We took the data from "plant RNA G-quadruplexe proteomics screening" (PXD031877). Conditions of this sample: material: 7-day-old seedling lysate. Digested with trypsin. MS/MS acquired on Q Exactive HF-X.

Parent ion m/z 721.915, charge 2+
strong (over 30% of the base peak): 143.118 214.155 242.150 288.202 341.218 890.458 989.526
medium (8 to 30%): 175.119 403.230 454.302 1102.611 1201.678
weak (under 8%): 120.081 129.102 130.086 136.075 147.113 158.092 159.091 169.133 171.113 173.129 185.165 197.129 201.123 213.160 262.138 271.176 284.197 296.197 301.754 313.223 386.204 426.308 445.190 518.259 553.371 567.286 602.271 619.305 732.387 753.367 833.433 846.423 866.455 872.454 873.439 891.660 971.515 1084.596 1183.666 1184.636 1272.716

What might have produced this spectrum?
{"(+57.02)-IAVLVGTITDDLR": 0.90}

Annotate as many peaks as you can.
143.118 [a1]; 158.092 [y1-NH3]; 171.113 [b1]; 175.119 [y1]; 185.165 [int. VL-CO]; 213.160 [int. VL]; 214.155 [a2]; 242.150 [b2]; 271.176 [y2-NH3]; 284.197 [int. AVL]; 288.202 [y2]; 313.223 [a3]; 341.218 [b3]; 386.204 [y3-NH3]; 403.230 [y3]; 426.308 [a4]; 445.190 [int. ITDD]; 454.302 [b4]; 518.259 [y4]; 553.371 [b5]; 619.305 [y5]; 732.387 [y6]; 833.433 [y7]; 872.454 [y8-H2O]; 873.439 [y8-NH3]; 890.458 [y8]; 971.515 [y9-H2O]; 989.526 [y9]; 1084.596 [y10-H2O]; 1102.611 [y10]; 1183.666 [y11-H2O]; 1201.678 [y11]; 1272.716 [y12]

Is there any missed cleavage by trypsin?
No, none.